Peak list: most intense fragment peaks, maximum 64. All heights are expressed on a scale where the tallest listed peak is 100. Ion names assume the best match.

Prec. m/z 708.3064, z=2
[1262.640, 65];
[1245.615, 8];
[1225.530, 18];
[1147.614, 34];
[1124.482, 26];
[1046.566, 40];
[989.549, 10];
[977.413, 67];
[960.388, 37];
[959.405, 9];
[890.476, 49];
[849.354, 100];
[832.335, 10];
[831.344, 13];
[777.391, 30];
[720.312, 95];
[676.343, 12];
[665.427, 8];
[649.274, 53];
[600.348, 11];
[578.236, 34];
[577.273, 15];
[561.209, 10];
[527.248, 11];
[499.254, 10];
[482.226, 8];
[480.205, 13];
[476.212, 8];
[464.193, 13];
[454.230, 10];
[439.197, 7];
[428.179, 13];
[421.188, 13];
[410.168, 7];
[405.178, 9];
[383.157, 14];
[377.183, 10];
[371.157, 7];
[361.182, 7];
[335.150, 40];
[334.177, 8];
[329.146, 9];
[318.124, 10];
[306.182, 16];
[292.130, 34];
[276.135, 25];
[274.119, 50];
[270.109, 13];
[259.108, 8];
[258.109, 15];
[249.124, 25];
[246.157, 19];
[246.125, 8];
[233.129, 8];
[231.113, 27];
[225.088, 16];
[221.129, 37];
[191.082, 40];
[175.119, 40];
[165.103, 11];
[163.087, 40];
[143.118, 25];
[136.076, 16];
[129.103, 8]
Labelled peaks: 175.119 (y1), 335.150 (y2), 464.193 (y3), 578.236 (y4), 649.274 (y5), 720.312 (y6), 849.354 (y7), 977.413 (y8), 1124.482 (y9), 1225.530 (y10), 191.082 (b1), 292.130 (b2), 439.197 (b3), 318.124 (y2-NH3), 561.209 (y4-NH3), 831.344 (y7-H2O), 832.335 (y7-NH3), 959.405 (y8-H2O), 960.388 (y8-NH3), 480.205 (y8-H2O++), 274.119 (b2-H2O), 421.188 (b3-H2O), 163.087 (a1), 221.129 (int. TF-CO), 231.113 (int. TF-H2O), 249.124 (int. TF), 258.109 (int. QE), 276.135 (int. FQ), 329.146 (int. QEA), 377.183 (int. TFQ), 405.178 (int. FQE), 476.212 (int. FQEA)
Rank 1: [Carbamyl]-FTFQEAANEC[Carbamidomethyl]R
ID confidence: highly likely
Formula: C59H86N18O21S | Monoisotopic mass: 1414.5936 Da | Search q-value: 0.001 | Order not shown by the fragments: none

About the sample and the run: Sampled organism(s): Homo sapiens. The sample was digested using trypsin. Instrument: Orbitrap Fusion Lumos (fragmentation by HCD).